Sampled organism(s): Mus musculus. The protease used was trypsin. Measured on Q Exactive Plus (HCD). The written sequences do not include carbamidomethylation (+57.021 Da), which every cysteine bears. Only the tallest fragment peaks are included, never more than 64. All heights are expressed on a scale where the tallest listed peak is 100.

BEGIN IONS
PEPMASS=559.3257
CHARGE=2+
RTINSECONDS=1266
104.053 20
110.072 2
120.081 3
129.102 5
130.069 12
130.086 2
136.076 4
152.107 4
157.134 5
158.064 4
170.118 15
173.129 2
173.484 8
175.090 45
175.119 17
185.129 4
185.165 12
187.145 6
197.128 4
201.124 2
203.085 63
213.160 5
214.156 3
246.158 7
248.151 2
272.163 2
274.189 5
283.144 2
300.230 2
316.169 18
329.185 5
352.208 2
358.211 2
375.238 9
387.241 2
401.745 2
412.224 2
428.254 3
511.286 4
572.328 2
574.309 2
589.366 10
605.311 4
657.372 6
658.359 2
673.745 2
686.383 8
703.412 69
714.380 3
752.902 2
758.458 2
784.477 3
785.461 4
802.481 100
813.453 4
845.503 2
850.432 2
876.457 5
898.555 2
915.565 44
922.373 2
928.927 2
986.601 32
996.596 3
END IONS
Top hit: MAIVNK(+86.04)TVR
Chance of being right: 90%
PTMs: hydroxyisobutyrylation on K6
Elemental formula: C48H88N14O14S
Calculated monoisotopic mass: 1116.6325 Da
Error: +3.9 ppm
Backbone bonds with an ion: 8 of 8
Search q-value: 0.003
Protein match: Dynamin-1 (Dnm1, P39053)
Location: 670-678
Observed mass: 1116.637 Da
Cleavage: one end was not made by the enzyme
Order not fixed by the main ion series: none
Marked peaks:
y1 +R	175.119
y2 +V	274.189
y3 +T	375.238
y4 +K(+86.04)	589.366
y5 +N	703.412
y5(2+)	352.208
y6 +V	802.481
y6(2+)	401.745
y7 +I	915.565
y8 +A	986.601
b2 +MA	203.085
b3 +I	316.169
y3-NH3	358.211
y5-NH3	686.383
y6-H2O	784.477
y6-NH3	785.461
a2	175.090
int AI-CO	157.134
int TV-CO	173.129
int AI	185.129
int IV-CO	185.165
int TV	201.124
int IV	213.160
int NK(+86.04)	329.185
int VNK(+86.04)	428.254
immonium M	104.053